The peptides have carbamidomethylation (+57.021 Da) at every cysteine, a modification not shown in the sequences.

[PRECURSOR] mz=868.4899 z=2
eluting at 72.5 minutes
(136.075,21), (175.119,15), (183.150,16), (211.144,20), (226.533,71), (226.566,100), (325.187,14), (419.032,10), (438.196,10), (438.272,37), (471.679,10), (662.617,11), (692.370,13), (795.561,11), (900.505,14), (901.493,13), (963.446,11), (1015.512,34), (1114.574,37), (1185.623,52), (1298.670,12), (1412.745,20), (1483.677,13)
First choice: IPLNIAVDQEGGALVAR
Posterior probability: 0.99
PTMs: none | Formula: C76H130N22O24 | Monoisotopic mass: 1734.9628 Da | Precursor error: +1.4 ppm | Bonds covered: 8 of 16 | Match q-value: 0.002 | Stretches of unproven order: I1-P2, Q9-A16
Peak labels:
(136.075,21) "?", (175.119,15) "y1", (183.150,16) "a2", (211.144,20) "b2", (226.533,71) "?", (226.566,100) "?", (325.187,14) "int(PLN)", (419.032,10) "?", (438.196,10) "?", (438.272,37) "b4", (471.679,10) "?", (662.617,11) "?", (692.370,13) "?", (795.561,11) "?", (900.505,14) "y9", (901.493,13) "?", (963.446,11) "?", (1015.512,34) "y10", (1114.574,37) "y11", (1185.623,52) "y12", (1298.670,12) "?", (1412.745,20) "y14", (1483.677,13) "?"

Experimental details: The sample: material: tomb wall material. Proteolytic enzyme: trypsin. The peptide ions were fragmented by HCD; the mass spectrometer was Orbitrap Exploris 480.